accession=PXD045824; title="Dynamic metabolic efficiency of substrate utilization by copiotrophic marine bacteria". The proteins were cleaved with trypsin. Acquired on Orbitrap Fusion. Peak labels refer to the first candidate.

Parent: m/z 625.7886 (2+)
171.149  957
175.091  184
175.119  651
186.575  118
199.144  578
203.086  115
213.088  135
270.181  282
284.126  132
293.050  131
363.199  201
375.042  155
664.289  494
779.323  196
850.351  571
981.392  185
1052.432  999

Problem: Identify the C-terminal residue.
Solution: R (arginine).

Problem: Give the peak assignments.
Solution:
- 175.12: y1
- 363.20: y3
- 664.29: y6
- 779.32: y7
- 850.35: y8
- 981.39: y9
- 1052.43: y10
- 199.14: b2
- 270.18: b3
- 171.15: a2
- 175.09: internal-AM-CO
- 203.09: internal-AM

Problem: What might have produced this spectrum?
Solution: VVAMADEGDSTR
Confidence: very high